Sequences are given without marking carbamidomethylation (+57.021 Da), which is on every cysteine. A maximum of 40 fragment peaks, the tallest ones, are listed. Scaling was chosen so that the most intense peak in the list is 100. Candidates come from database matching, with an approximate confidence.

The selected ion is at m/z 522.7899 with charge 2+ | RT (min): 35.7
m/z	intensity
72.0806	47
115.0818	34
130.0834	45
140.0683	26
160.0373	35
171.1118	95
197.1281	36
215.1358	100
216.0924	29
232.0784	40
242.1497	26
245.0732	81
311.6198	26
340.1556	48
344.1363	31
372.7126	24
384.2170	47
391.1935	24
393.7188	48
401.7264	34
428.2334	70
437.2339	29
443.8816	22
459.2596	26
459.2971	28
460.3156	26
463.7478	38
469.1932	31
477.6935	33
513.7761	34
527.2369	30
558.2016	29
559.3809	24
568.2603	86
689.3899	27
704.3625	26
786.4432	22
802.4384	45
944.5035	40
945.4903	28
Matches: none found

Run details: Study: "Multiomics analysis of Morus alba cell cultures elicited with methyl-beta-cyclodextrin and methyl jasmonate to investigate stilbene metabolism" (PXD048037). Organism: Morus alba. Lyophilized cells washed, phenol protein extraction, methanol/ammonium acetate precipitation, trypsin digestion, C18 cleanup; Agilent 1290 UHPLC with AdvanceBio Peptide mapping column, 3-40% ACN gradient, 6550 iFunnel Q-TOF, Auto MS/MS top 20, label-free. Conditions of this sample: material: suspension culture cells; extract: total protein, phenol extraction, tryptic digest. enzyme=trypsin. Instrument: 6550 iFunnel Q-TOF LC/MS, CID.